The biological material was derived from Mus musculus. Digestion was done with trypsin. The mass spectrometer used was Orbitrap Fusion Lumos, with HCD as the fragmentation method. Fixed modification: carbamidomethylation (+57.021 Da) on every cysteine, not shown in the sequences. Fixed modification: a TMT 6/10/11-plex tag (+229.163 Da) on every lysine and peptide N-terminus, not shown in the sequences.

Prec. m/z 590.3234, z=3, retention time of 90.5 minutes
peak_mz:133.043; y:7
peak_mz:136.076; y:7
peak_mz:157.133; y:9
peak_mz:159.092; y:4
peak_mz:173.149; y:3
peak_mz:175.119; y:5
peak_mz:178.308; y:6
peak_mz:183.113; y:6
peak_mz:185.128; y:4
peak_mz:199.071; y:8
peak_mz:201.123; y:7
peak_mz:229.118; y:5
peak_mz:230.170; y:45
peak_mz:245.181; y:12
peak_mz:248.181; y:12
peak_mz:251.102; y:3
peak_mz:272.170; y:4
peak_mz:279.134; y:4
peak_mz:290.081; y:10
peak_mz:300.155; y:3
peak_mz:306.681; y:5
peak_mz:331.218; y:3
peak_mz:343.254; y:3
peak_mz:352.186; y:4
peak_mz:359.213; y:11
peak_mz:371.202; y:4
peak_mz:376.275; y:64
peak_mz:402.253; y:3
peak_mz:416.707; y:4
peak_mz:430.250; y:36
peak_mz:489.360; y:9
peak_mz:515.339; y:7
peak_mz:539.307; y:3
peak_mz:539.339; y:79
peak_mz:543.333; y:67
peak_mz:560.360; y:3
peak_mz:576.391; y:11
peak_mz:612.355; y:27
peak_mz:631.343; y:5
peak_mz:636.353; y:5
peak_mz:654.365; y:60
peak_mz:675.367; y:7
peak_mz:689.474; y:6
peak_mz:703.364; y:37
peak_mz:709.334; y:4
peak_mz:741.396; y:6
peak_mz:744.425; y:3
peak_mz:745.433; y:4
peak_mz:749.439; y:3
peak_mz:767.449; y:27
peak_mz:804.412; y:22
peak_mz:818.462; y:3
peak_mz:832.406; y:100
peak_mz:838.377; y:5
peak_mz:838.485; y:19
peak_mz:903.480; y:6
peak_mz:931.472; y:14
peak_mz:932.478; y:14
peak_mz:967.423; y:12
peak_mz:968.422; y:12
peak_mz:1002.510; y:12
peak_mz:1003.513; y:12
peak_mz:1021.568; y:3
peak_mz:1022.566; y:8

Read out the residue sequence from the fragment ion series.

The precursor's neutral mass is 1767.948 Da, given m/z 590.3234 and charge 3+.

y series from the C-terminal end, starting value H2O + H+ (19.018):
y1 376.275: +357.257 = K(+229.16)
y2 539.339: +163.064 = Y
y3 654.365: +115.026 = D
y4 767.449: +113.084 = L/I
y5 838.485: +71.036 = A
Subtracting the last y ion from MH+: 930.47 = an unresolved gap

b ladder from the N-terminus, baseline proton = 1.007:
b1 359.213: +358.206 = E with the terminal +229.16
b2 430.250: +71.037 = A
b3 543.333: +113.083 = L/I
b4 703.364: +160.031 = C(+57.02)
b5 832.406: +129.042 = E
b6 931.472: +99.066 = V
b7 1002.510: +71.038 = A

Matched peptide: EAICEVALDYK. Calculated mass: 1767.948 Da. These steps cannot tell L from I.

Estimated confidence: high, 99%
Identified fragments: 133.043 [C(cam) immonium] | 136.076 [Y immonium] | 157.133 [int. AI-CO] | 185.128 [int. AI] | 201.123 [int. EV-CO] | 229.118 [int. EV] | 230.170 [tag ion] | 290.081 [int. CE] | 300.155 [int. EVA] | 331.218 [a1] | 359.213 [b1] | 376.275 [y1] | 402.253 [a2] | 430.250 [b2] | 515.339 [a3] | 539.339 [y2] | 543.333 [b3] | 636.353 [y3-H2O] | 654.365 [y3] | 675.367 [a4] | 703.364 [b4] | 749.439 [y4-H2O] | 767.449 [y4] | 804.412 [a5] | 832.406 [b5] | 838.485 [y5] | 903.480 [a6] | 931.472 [b6] | 932.478 [b6 iso1] | 1002.510 [b7] | 1003.513 [b7 iso1]